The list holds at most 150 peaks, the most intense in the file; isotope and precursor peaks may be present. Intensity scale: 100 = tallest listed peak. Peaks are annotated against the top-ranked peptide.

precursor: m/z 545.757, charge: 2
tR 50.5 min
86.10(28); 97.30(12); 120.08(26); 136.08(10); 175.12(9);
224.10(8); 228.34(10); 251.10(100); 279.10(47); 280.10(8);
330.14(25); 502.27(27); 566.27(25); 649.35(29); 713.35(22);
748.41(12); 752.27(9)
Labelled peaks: {"251.10": "a2", "279.10": "b2", "649.35": "y5-CH4SO", "502.27": "y4-CH4SO", "120.08": "imm. F", "566.27": "y4", "713.35": "y5", "748.41": "y6-CH4SO", "136.08": "imm. Y", "175.12": "y1", "280.10": "b2 isotope"}
Suggested sequence: DYVFPM[Oxidation]FR (0.99)
PTMs: oxidation on M6 | Theoretical neutral mass: 1089.4954 Da | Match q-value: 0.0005 | Protein: Argininosuccinate synthase (argG, B8GXL9) | Protein positions: 76-83 | Measured neutral mass: 1089.499 Da

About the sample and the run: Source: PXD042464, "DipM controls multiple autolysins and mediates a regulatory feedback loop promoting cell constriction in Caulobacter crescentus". Sample origin: Caulobacter vibrioides. Sample details: strain: NA1000 derivative; material: cells; extract: anti-FLAG co-immunoprecipitation after formaldehyde crosslinking. enzyme=trypsin. Data were collected with HCD fragmentation on Q Exactive Plus.